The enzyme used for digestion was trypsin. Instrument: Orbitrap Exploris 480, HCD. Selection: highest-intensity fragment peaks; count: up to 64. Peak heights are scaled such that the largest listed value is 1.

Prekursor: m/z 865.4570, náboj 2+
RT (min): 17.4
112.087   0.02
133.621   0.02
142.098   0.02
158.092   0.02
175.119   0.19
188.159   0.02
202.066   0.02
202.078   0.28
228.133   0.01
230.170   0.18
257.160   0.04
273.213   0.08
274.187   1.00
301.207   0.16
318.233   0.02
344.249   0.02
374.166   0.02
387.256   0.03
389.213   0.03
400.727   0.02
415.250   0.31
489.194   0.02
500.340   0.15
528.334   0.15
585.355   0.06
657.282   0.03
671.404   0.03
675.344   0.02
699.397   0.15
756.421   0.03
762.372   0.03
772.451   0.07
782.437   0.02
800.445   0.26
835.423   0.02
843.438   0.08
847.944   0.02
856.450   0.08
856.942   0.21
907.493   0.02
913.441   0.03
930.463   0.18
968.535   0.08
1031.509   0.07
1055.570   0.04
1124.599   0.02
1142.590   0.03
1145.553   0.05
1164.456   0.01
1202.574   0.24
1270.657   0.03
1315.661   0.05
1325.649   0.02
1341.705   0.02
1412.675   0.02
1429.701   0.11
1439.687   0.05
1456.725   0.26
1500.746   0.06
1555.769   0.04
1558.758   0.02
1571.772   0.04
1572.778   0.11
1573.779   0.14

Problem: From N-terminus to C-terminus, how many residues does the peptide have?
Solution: Length: 15 residues.

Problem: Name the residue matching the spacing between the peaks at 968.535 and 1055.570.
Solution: A difference of 87.035 is observed; it matches serine (S), residue mass 87.032.

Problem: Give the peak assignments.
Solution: 112.087: imm(R-NH3); 158.092: y1-NH3; 175.119: y1; 228.133: internal NI; 230.170: cleaved tag; 257.160: y2-NH3; 273.213: a1; 274.187: y2; 301.207: b1; 374.166: internal ASSQ; 387.256: a2; 389.213: y3; 415.250: b2; 500.340: a3; 528.334: b3; 585.355: b4; 671.404: a5; 675.344: y6; 699.397: b5; 762.372: y7; 772.451: a6; 782.437: b6-H2O; 800.445: b6; 856.450: prec-H2O++; 856.942: prec-NH3++; 913.441: y9-NH3; 930.463: y9; 968.535: b8; 1031.509: y10; 1055.570: b9; 1124.599: b10-H2O; 1142.590: b10; 1145.553: y11; 1202.574: y12; 1270.657: b11; 1315.661: y13; 1341.705: b12; 1412.675: y14-NH3; 1429.701: y14; 1439.687: b13-NH3; 1456.725: b13

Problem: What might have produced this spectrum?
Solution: [+229.1629]-ANIGNTPASSQADVR (confidence 0.99)

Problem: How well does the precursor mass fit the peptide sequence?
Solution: The deviation from the calculated m/z of 865.4552 is +2.1 ppm.

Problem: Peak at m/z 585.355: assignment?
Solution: The ion observed at m/z 585.355 is b4. It represents the first 4 residues (ANIG), charge 1+.